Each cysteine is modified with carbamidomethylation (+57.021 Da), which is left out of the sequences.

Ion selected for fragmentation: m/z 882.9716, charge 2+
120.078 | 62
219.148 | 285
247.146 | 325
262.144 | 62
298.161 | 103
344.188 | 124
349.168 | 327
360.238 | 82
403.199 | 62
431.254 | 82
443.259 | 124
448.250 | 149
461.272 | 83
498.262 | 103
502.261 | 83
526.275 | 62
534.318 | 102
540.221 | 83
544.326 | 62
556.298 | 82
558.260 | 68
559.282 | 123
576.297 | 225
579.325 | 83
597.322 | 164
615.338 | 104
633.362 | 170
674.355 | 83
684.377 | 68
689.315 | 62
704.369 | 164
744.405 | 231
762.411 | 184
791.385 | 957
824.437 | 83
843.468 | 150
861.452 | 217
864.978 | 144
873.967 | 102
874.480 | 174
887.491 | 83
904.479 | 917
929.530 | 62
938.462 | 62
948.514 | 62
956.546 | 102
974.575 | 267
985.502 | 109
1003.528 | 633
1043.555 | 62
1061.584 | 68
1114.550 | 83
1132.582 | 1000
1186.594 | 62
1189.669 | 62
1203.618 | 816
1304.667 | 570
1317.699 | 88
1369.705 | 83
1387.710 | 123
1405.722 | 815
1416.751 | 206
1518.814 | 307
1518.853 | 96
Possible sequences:
#1 VFLTTAEVISQQVSDK (confidence 99%)
Modified residues: none
Calculated mass: 1763.9305 Da
Explained intensity: 76%
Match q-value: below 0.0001
Neutral mass: 1763.929 Da
Order not shown by the fragments: V1-F2, D15-K16
Marked peaks: 1132.582 -> y10, 791.385 -> y7, 904.479 -> y8, 1203.618 -> y11, 1405.722 -> y13, 1003.528 -> y9, 1304.667 -> y12, 349.168 -> y3, 247.146 -> b2, 1518.814 -> y14, 219.148 -> a2, 974.575 -> b9, 744.405 -> b7-H2O, 576.297 -> y5, 1416.751 -> b13, 762.411 -> b7, 633.362 -> b6, 704.369 -> y6, 843.468 -> b8-H2O, 443.259 -> b4-H2O, 559.282 -> y5-NH3, 1387.710 -> y13-H2O, 873.967 -> precursor-H2O^2, 956.546 -> b9-H2O, 1317.699 -> b12, 824.437 -> y15-H2O^2, 461.272 -> b4, 1061.584 -> b10, 1189.669 -> b11, 262.144 -> y2, 1186.594 -> y11-NH3

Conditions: Taxon: Mus musculus. Proteolysis: trypsin. Acquired on TripleTOF 5600.